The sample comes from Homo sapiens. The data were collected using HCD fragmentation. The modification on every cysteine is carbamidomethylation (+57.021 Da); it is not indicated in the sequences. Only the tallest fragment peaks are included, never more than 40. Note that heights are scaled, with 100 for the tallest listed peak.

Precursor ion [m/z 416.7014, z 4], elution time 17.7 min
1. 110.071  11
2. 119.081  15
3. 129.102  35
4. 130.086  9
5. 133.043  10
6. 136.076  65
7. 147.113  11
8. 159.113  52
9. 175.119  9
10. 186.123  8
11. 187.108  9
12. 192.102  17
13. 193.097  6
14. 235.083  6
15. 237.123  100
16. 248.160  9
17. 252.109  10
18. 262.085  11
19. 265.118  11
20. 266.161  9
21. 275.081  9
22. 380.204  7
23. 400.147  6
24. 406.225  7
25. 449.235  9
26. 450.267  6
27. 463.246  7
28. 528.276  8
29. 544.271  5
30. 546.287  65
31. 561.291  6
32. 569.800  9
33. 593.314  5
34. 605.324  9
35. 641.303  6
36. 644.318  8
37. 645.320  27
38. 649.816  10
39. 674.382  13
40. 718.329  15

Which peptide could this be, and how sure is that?
TYTCNVNHKPSNTK (confidence 99%)

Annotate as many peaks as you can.
110.07 is Imm-H | 129.10 is y1-H2O | 130.09 is y1-NH3 | 133.04 is Imm-C(cam) | 136.08 is Imm-Y | 147.11 is y1 | 237.12 is a2 | 248.16 is y2 | 252.11 is NH internal | 262.09 is TC internal | 265.12 is b2 | 266.16 is HK internal | 275.08 is CN internal | 380.20 is y10³⁺ | 406.23 is y7²⁺ | 449.24 is y4 | 463.25 is y8²⁺ | 528.28 is y5-H2O | 546.29 is y5 | 561.29 is y10-NH3²⁺ | 569.80 is y10²⁺ | 641.30 is y11-NH3²⁺ | 649.82 is y11²⁺ | 674.38 is y6